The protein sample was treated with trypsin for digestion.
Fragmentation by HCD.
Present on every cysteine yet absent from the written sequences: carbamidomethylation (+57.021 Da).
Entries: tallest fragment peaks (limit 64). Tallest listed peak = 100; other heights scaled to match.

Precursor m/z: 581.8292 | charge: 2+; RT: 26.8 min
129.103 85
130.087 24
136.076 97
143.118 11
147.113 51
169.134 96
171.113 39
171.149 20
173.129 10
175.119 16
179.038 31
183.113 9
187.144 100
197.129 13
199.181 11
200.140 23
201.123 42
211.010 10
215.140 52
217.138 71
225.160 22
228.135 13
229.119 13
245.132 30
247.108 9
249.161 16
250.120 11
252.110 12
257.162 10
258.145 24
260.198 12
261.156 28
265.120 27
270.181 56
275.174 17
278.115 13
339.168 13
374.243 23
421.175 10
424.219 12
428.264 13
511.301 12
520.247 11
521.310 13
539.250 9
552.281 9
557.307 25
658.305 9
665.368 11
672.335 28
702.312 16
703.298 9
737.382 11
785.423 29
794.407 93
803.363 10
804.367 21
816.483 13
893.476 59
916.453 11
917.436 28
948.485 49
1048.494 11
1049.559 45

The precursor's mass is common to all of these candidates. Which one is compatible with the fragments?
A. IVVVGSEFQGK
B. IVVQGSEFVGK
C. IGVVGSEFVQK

Answer: C

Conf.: near certain, 99%
Interpreted peaks:
- y1, 147.113
- y2, 275.174
- y3, 374.243
- y4, 521.310
- y6, 737.382
- y7, 794.407
- y8, 893.476
- y10, 1049.559
- b2, 171.113
- b3, 270.181
- y1-H2O, 129.103
- y1-NH3, 130.087
- y2-H2O, 257.162
- y2-NH3, 258.145
- a2, 143.118
- internal GSEF, 421.175